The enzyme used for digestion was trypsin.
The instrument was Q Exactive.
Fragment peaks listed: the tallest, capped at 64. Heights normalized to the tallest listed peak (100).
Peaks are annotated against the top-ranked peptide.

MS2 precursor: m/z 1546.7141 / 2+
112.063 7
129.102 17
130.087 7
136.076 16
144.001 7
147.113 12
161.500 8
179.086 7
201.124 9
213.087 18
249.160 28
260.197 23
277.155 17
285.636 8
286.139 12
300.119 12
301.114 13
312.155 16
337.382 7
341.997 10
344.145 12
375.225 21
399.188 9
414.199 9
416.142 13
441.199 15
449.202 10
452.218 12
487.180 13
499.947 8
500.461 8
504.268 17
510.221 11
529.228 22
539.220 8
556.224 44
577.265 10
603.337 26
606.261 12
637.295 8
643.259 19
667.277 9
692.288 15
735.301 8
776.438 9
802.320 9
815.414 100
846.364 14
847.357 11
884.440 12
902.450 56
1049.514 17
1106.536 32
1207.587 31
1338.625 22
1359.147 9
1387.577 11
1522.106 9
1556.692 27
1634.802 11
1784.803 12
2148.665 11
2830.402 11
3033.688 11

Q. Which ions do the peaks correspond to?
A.
  129.102 y1-18
  130.087 y1-17
  136.076 immonium Y
  147.113 y1
  201.124 SI internal
  213.087 PD internal
  249.160 a2
  260.197 y2
  277.155 b2
  286.139 LGD internal
  300.119 SPD internal
  301.114 GDQ internal
  312.155 PDV internal
  344.145 DVE internal
  375.225 y3
  399.188 SPDV internal
  414.199 LGDQ internal
  416.142 GDQD internal
  441.199 PDVE internal
  449.202 b4
  504.268 y4
  556.224 PDVED internal
  577.265 b5
  603.337 y5
  692.288 b6
  815.414 y7
  846.364 b8-18
  847.357 b8-17
  884.440 y8-18
  902.450 y8
  1049.514 y9
  1106.536 y10
  1207.587 y11
  1338.625 y12
  1556.692 y14
  1784.803 y16

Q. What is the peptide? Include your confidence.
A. YLGDQDATMSILDISMMTGFSPDVEDLK (0.99)

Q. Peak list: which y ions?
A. y1, y2, y3, y4, y5, y7, y8, y9, y10, y11, y12, y14 and y16.

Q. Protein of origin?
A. Complement C3 (C3, Q2UVX4, Bos taurus), residues 1391 to 1418.